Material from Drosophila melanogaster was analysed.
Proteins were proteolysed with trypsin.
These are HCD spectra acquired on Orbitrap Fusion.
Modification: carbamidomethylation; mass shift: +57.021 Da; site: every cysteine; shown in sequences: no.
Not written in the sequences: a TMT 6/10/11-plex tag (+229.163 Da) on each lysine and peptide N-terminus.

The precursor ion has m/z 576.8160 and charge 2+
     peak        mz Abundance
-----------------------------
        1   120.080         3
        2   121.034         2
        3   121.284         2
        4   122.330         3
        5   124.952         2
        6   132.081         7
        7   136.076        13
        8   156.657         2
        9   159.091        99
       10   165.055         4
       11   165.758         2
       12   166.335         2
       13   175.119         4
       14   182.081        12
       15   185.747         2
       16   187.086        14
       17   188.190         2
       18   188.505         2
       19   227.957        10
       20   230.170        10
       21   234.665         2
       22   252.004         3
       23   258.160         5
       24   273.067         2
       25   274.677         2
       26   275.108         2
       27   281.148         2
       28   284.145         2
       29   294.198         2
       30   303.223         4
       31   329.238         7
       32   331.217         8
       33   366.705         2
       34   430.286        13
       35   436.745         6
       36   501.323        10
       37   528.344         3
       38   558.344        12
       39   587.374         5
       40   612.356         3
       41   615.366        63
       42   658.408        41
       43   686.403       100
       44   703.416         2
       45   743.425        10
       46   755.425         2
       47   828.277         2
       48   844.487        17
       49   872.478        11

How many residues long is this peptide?
9 residues in total.

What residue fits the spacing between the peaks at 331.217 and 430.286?
The gap amounts to 99.069; the matching residue is valine (V) at residue mass 99.068.

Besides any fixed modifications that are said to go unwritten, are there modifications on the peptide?
Modifications to report: none.

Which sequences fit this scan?
TVAGGAWVY 0.99

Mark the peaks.
182.081 (y1); 281.148 (y2); 331.217 (b1); 430.286 (b2); 501.323 (b3); 558.344 (b4); 615.366 (b5); 686.403 (b6); 872.478 (b7); 303.223 (a1); 587.374 (a5); 658.408 (a6); 844.487 (a7); 136.076 (immonium Y); 159.091 (immonium W); 230.170 (cleaved tag)

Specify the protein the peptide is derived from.
Large ribosomal subunit protein eL43 (RpL37A, Q9VMU4), residues 63 to 71.

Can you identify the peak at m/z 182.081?
That's y1 at m/z 182.081, in other words the last residue (Y), charge 1+.

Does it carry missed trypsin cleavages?
No.

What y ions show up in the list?
y1 and y2.